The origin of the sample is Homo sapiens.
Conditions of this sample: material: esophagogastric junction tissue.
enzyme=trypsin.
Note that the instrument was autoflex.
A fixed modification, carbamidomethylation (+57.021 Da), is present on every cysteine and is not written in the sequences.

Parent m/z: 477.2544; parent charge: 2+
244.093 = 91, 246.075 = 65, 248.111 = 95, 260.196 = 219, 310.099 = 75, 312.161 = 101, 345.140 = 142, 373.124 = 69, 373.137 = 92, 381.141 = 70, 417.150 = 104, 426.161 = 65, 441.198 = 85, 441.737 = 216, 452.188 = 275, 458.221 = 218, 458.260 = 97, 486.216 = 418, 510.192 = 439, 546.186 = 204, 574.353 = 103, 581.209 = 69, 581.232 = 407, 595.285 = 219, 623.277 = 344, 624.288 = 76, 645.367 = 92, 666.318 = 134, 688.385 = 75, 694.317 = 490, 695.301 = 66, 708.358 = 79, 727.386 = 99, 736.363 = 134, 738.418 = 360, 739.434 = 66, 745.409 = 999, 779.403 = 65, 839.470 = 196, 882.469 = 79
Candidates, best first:
  AHGADELLK - secure, 99%
Modified residues: none
Calculated mass: 952.4978 Da
Precursor mass error: -3.7 ppm
Backbone bonds with an ion: 6 of 8
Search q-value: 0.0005
Species: Homo sapiens
Precursor neutral mass: 952.494 Da
Stretches of unproven order: A4-D5, L8-K9
Fragment matches: 244.093 (int(GAD)); 248.111 (b3-H2O); 260.196 (y2); 373.137 (int(GADE)); 441.737 (y8++); 452.188 (b5); 581.232 (b6); 666.318 (a7); 688.385 (y6); 694.317 (b7); 727.386 (y7-H2O); 745.409 (y7); 882.469 (y8)